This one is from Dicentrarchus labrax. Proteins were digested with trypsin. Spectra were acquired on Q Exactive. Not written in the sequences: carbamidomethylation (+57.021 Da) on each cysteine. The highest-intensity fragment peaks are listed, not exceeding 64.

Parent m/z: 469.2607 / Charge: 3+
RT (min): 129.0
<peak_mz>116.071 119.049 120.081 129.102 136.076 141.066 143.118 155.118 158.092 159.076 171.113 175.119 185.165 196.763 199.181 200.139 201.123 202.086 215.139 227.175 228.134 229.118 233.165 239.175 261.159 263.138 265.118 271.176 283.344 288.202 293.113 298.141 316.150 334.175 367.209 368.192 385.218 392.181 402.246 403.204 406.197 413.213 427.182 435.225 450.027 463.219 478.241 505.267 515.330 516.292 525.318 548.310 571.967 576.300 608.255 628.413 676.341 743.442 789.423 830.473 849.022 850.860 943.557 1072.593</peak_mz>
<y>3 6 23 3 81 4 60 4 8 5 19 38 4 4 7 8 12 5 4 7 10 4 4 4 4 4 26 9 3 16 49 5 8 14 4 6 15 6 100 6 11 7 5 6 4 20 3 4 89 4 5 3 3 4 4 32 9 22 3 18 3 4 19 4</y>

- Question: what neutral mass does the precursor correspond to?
  1404.760 Da, where the mass equals 3 times (m/z − 1.00728).

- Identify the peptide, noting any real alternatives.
  1. AVYELSDLINLR (confidence 99%)

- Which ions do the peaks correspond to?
  402.246 = y3 | 515.330 = y4 | 136.076 = immonium Y | 143.118 = a2 | 293.113 = YE internal | 175.119 = y1 | 628.413 = y5 | 265.118 = YE-28 internal | 743.442 = y6 | 463.219 = b4 | 943.557 = y8 | 171.113 = b2 | 830.473 = y7 | 288.202 = y2 | 385.218 = y3-17 | 334.175 = b3 | 201.123 = LS internal | 406.197 = YEL internal | 228.134 = IN internal | 271.176 = y2-17 | 200.139 = IN-28 internal | 316.150 = LSD internal | 158.092 = y1-17 | 199.181 = LI-28 internal | 227.175 = LI internal | 435.225 = a4 | 392.181 = VYE internal | 298.141 = LSD-18 internal | 505.267 = VYEL internal | 229.118 = DL internal | 576.300 = b5 | 263.138 = VY internal | 1072.593 = y9 | 548.310 = a5

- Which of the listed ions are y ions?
  y1, y2, y3, y4, y5, y6, y7, y8 and y9.

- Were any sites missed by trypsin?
  Missed cleavages: none.

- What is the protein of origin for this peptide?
  aromatase (CYP4DL1, Q9YI34), residues 220 to 231 (other genes whose proteins hold it: 4).

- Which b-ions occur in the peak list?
  b2, b3, b4 and b5.